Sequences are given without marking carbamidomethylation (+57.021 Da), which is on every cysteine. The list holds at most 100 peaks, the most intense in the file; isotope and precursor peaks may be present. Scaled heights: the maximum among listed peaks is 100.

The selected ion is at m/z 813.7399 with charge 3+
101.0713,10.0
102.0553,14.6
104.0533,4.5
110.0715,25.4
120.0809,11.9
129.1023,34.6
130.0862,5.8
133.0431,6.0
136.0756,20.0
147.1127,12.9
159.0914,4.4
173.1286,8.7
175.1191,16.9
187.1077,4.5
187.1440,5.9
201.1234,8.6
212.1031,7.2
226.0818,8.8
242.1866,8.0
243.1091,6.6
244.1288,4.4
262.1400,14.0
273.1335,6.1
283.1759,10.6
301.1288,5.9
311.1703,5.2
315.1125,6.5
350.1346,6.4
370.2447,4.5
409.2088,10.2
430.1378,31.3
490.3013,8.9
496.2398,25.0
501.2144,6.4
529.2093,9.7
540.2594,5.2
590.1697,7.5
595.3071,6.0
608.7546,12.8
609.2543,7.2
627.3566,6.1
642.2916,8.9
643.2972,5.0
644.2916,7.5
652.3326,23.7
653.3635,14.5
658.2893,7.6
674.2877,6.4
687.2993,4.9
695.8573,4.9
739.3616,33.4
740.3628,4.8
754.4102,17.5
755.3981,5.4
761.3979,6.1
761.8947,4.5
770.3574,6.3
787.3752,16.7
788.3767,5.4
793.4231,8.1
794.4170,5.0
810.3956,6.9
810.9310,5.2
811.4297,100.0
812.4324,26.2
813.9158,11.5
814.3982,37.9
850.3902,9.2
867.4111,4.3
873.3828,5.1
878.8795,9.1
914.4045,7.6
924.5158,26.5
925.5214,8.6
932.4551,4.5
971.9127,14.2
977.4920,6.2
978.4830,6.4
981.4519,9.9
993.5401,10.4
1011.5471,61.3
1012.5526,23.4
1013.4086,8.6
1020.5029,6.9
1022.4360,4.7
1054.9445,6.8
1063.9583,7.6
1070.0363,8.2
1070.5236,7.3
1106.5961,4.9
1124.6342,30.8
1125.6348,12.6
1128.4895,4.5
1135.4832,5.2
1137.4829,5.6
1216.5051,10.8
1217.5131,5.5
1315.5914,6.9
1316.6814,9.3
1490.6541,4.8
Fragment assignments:
* 175.1191 = y(1)
* 490.3013 = y(4)
* 653.3635 = y(5)
* 754.4102 = y(6)
* 811.4297 = y(7)
* 924.5158 = y(8)
* 1011.5471 = y(9)
* 1124.6342 = y(10)
* 242.1866 = b(2)
* 370.2447 = b(3)
* 787.3752 = b(6)
* 1216.5051 = b(10)
* 608.7546 = b(10) 2+
* 1315.5914 = b(11)
* 658.2893 = b(11) 2+
* 793.4231 = y(7)-H2O
* 993.5401 = y(9)-H2O
* 770.3574 = b(6)-NH3
* 867.4111 = b(7)-NH3
* 315.1125 = int CPG
* 430.1378 = int PGCD
* 529.2093 = int PGCDV
* 642.2916 = int PGCDVL
* 101.0713 = immonium Q
* 102.0553 = immonium E
* 133.0431 = immonium C(cam)
* 136.0756 = immonium Y
* 609.2543 = b(10) 2+ M+1
* 643.2972 = int PGCDVL M+1
* 788.3767 = b(6) M+1
* 812.4324 = y(7) M+1
* 925.5214 = y(8) M+1
* 1012.5526 = y(9) M+1
* 1125.6348 = y(10) M+1
* 1217.5131 = b(10) M+1
Sequence: LKQQECPGCDVLSLGTYTTIR (prob. 99%)
Modifications: only the fixed ones
Theoretical neutral mass: 2438.1934 Da
Precursor error: +1.8 ppm
Cleavages seen: 12 of 20
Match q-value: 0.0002
Protein's organism: Mus musculus
Neutral mass: 2438.198 Da
Residues the ladder does not order: L1-K2, Q4-C6, P7-D10, T18-I20
Probably co-isolated: M(ox)TVAHMWFDNQIHEADTTENQSGVSFDK/4 at m/z 814.36, with y(1) 147.1127, y(2) 262.1400, y(3) 409.2088, y(4) 496.2398, y(5) 595.3071, y(6) 652.3326, b(6) 687.2993, y(7) 739.3616, b(12) 1490.6541

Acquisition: Species: Mus musculus. Recorded for this sample: genotype: wild type; material: intestine; extract: integral membrane fraction (carbonate-extracted); time: adult. Cleavage enzyme: trypsin.